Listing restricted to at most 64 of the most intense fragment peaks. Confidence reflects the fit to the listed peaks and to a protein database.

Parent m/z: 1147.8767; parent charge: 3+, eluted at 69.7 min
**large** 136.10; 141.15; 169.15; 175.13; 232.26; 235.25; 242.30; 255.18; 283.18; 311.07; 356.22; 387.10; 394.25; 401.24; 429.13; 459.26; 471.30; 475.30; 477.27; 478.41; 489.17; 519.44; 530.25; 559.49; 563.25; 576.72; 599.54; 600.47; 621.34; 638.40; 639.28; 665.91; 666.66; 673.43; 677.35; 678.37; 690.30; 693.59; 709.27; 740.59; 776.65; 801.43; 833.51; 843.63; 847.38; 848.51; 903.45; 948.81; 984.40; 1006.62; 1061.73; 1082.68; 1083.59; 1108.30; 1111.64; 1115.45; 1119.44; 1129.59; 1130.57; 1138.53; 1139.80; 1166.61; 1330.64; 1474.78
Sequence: YVDNFGK(+57.02)VTETYPANPNGSPDGITAVTTENGR (0.35)
Peak annotations:
y17++: 843.63
b6-H2O: 678.37
y13++: 665.91
y2: 232.26
Y immonium: 136.10
y9: 948.81
y7: 776.65
y6: 677.35
y1: 175.13
a2: 235.25
y13: 1330.64
b5: 639.28
y4: 475.30
y8: 847.38
b5-H2O: 621.34
y10: 1061.73
y15 or b12: 1474.78

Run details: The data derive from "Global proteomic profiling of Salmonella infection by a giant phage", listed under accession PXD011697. The proteins underwent trypsin digestion. The spectra were recorded on Orbitrap Fusion Lumos. Fragments were measured at unit resolution, so match them within 0.5 m/z.